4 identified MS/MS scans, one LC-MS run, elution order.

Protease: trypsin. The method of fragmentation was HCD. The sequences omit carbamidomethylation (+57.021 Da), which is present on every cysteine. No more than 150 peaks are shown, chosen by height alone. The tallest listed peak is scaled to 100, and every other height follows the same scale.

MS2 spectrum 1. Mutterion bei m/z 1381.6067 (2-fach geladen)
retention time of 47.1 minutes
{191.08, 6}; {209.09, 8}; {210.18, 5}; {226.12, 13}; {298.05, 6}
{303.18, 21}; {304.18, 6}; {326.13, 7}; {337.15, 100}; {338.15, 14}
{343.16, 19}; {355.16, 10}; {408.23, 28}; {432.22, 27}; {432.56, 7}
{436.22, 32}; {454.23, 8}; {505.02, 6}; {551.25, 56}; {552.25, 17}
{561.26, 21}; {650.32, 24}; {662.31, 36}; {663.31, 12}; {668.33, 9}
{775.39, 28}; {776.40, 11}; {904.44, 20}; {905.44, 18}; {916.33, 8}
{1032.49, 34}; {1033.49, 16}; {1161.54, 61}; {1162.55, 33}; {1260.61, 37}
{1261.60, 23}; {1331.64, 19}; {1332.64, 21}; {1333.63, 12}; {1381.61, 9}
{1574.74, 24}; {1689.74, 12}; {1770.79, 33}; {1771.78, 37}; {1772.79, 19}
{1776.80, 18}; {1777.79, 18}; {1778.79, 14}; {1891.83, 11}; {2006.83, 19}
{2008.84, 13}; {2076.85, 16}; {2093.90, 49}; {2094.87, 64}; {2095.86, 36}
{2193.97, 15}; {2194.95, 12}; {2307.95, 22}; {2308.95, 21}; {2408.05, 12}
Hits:
1. EPQVDVSDDSDNEAVEQELTEEQR with an M+1 precursor (0.99)
Annotated peaks:
209.09  b2-H2O
226.12  internal-PQ
303.18  y2
304.18  y2 13C
337.15  b3-H2O
338.15  b3-H2O 13C
343.16  internal-QVD
355.16  b3
432.22  y3
436.22  b4-H2O
454.23  b4
551.25  b5-H2O
552.25  b5-H2O 13C
561.26  y4
650.32  b6-H2O
662.31  y5
663.31  y5 13C
668.33  b6
775.39  y6
776.40  y6 13C
904.44  y7
905.44  y7 13C
1032.49  y8
1033.49  y8 13C
1161.54  y9
1162.55  y9 13C
1260.61  y10
1331.64  y11
1332.64  y11 13C
1574.74  y13
1689.74  y14
1776.80  y15
1777.79  y15 13C
1778.79  y15 13C2
1891.83  y16
2006.83  y17
2076.85  y18-NH3
2093.90  y18
2307.95  y20
2308.95  y20 13C

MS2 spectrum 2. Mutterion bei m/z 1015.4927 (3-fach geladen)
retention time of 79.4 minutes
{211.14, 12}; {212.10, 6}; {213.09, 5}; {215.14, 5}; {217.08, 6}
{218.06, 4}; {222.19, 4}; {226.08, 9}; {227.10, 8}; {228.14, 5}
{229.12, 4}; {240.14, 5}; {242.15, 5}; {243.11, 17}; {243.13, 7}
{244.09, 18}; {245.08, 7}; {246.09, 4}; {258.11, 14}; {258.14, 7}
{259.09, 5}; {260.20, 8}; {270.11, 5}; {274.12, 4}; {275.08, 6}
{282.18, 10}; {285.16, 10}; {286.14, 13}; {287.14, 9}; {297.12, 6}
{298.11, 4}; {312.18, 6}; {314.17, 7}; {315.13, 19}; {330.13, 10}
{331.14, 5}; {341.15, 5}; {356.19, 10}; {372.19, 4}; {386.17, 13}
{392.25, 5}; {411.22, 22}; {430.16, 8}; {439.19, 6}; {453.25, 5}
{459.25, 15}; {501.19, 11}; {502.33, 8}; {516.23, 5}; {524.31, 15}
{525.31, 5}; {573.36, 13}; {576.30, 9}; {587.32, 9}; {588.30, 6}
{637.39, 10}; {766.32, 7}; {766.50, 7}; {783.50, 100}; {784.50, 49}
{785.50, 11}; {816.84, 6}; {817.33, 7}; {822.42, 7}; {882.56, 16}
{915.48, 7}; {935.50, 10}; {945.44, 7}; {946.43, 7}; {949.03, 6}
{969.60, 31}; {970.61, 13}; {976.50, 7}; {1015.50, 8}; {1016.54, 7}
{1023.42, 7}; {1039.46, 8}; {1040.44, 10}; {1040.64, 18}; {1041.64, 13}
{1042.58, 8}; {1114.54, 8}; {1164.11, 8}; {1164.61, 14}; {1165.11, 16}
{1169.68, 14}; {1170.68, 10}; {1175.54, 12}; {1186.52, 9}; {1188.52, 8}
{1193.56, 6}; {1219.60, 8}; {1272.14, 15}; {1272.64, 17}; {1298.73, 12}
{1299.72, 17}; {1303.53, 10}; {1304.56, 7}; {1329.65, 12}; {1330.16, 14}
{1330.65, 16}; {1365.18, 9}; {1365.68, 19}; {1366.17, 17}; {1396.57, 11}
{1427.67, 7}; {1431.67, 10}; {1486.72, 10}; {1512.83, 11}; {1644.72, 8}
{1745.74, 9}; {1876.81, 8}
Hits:
1. AGGEADSEDEADRIDTIEEASVPLAELLK with an M+1 precursor (0.99)
Annotated peaks:
226.08  internal-GGE-H2O
240.14  internal-ASV-H2O
244.09  internal-GGE
258.11  internal-GEA
258.14  internal-ASV
260.20  y2
282.18  internal-PLA
287.14  a4
297.12  b4-H2O
314.17  internal-LAE
315.13  b4
330.13  internal-EEA
386.17  b5
392.25  y7++
411.22  internal-PLAE
501.19  b6
502.33  y4
524.31  internal-PLAEL
573.36  y5
637.39  internal-PLAELL
766.32  b15++
783.50  y7
784.50  y7 13C
785.50  y7 13C2
816.84  b16++
882.56  y8
949.03  y17++
969.60  y9
970.61  y9 13C
1040.64  y10
1164.11  y21++
1164.61  y21++ 13C
1165.11  y21++ 13C2
1169.68  y11
1170.68  y11 13C
1272.14  y23++
1272.64  y23++ 13C
1298.73  y12
1303.53  b13
1329.65  y24++
1330.16  y24++ 13C
1330.65  y24++ 13C2
1365.18  y25++
1365.68  y25++ 13C
1366.17  y25++ 13C2
1486.72  y28++
1512.83  y14
1745.74  b17

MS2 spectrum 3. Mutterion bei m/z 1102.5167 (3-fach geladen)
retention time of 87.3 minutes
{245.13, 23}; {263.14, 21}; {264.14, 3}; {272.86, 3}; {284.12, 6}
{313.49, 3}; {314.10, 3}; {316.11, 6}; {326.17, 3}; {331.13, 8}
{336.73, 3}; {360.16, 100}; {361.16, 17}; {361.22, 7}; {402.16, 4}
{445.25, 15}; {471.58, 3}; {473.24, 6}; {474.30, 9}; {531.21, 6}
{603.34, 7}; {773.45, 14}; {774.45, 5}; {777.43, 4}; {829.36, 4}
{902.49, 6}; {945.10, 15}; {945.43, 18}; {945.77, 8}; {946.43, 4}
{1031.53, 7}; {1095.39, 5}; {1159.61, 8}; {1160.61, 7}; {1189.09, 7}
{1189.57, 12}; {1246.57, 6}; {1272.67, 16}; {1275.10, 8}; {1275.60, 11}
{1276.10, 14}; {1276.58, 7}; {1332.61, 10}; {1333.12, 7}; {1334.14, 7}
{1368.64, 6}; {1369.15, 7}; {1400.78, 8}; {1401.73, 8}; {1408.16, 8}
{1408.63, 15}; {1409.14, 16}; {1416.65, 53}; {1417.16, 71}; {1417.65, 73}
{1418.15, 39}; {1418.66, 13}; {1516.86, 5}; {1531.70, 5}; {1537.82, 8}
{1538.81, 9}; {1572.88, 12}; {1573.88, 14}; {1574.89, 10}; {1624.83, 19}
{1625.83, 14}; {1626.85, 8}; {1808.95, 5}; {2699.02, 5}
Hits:
1. MIDIPADGDCMYNAISHQLQEEGIEISVR with an M+1 precursor (0.99)
Annotated peaks:
245.13  b2
284.12  internal-PAD
316.11  internal-EEG
326.17  internal-DIP
360.16  b3
361.16  b3 13C
361.22  y3
445.25  a4
473.24  b4
474.30  y4
603.34  y5
773.45  y7
774.45  y7 13C
902.49  y8
1031.53  y9
1159.61  y10
1160.61  y10 13C
1246.57  y21++
1272.67  y11
1275.10  y22++
1275.60  y22++ 13C
1276.10  y22++ 13C2
1332.61  y23++
1333.12  y23++ 13C
1416.65  y25++
1417.16  y25++ 13C
1417.65  y25++ 13C2
1418.15  y25++ 13C3
1624.83  y14
1625.83  y14 13C
1808.95  y16

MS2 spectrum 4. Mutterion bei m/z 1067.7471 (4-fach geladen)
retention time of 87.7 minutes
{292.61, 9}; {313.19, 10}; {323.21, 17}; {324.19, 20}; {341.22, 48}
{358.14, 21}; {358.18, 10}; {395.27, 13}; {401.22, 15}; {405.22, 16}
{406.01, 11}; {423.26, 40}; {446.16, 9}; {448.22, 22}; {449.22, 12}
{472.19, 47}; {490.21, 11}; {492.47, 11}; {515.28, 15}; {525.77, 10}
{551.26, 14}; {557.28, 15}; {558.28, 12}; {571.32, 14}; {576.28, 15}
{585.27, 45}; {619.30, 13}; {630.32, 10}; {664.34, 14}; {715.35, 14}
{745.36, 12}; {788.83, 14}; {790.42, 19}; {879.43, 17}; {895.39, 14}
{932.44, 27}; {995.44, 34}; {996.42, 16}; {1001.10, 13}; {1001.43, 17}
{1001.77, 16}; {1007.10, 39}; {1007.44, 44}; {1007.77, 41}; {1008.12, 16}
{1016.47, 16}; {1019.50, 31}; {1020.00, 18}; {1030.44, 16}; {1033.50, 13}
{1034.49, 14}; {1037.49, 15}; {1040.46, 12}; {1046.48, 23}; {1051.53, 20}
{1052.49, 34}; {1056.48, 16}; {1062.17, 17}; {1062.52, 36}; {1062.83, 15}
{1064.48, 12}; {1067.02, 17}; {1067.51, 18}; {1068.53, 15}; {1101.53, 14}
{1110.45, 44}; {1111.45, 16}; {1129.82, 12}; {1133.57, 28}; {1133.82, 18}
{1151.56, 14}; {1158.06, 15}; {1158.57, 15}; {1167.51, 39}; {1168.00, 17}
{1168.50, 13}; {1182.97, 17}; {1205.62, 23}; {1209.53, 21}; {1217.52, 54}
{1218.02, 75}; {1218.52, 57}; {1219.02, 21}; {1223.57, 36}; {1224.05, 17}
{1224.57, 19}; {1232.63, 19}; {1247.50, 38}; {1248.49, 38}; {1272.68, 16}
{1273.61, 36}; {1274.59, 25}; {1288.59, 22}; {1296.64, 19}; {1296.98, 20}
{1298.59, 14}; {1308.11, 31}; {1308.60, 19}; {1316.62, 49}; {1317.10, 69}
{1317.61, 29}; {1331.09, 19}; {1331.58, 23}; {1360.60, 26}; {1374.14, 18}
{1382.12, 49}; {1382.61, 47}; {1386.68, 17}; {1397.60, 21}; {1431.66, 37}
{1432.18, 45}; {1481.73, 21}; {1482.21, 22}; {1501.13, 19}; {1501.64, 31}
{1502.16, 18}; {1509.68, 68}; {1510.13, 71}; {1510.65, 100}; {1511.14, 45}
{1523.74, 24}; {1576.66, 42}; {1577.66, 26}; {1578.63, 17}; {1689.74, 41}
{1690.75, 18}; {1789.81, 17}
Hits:
1. ALSFVANSFGGVVPEMNLTNDDAEVLSEIHNECMQWDK with an M+1 precursor (0.85)
2. something unlisted (0.15)
Annotated peaks:
358.14  internal-PEM
401.22  b4-H2O
405.22  internal-SFVA
446.16  internal-TNDD
448.22  y3
449.22  y3 13C
472.19  internal-PEMN
571.32  b6-H2O
576.28  y4
585.27  internal-PEMNL
788.83  y12++
790.42  b8
1033.50  b11-H2O
1034.49  b11-NH3
1051.53  b11
1110.45  y8
1111.45  y8 13C
1133.57  b12-NH3
1217.52  y20++
1218.02  y20++ 13C
1218.52  y20++ 13C2
1219.02  y20++ 13C3
1232.63  b13-NH3
1247.50  y9
1331.09  y22++
1360.60  y10
1501.13  y25-NH3++
1501.64  y25-NH3++ 13C
1509.68  y25++
1576.66  y12
1577.66  y12 13C
1689.74  y13
1690.75  y13 13C